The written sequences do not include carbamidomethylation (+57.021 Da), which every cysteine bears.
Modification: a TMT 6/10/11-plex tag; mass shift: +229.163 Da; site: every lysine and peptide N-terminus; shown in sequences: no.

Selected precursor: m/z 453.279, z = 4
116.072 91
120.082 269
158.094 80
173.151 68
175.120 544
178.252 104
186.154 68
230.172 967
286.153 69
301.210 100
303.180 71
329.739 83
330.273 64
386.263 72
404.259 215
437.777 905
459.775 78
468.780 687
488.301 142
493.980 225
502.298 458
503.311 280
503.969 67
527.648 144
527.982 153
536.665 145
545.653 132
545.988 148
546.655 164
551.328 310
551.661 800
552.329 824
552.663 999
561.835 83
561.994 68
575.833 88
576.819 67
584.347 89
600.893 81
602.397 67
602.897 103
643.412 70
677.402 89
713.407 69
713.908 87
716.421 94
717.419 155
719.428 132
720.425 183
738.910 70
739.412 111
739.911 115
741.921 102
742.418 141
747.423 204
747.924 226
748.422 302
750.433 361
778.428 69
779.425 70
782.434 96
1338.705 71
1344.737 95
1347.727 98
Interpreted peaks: 175.120 y1, 303.180 y2, 404.259 y4(2+), 468.780 y5(2+), 576.819 y7(2+), 503.969 y8(3+), 301.210 b1, 329.739 b2(2+), 437.777 b4(2+), 502.298 b5(2+), 575.833 b6(2+), 503.311 b7(3+), 158.094 y1-NH3, 286.153 y2-NH3, 643.412 y3-NH3, 459.775 y5-H2O(2+), 120.082 imm F, 230.172 intact tag
Best candidate: AKTDEFKQR, probability 0.99
PTMs: only the fixed ones
Chemical formula: C72[13C]12H139N18[15N]3O22
Share of listed intensity explained: 39%
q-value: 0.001
From protein: Protein translocase subunit SecA (secA, Q24MT3)
Protein positions: 42-50
Measured neutral mass: 1809.087 Da

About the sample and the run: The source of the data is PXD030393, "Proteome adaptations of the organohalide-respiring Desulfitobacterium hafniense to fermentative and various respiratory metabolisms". The sample was taken from Desulfitobacterium hafniense DCB-2. The sample: strain: DCB-2; material: cells; extract: OFF-Gel peptide fraction; fraction: 11. Protein digestion was performed with trypsin. Mass spectrometer: Orbitrap Fusion Lumos. Fragmentation method: HCD.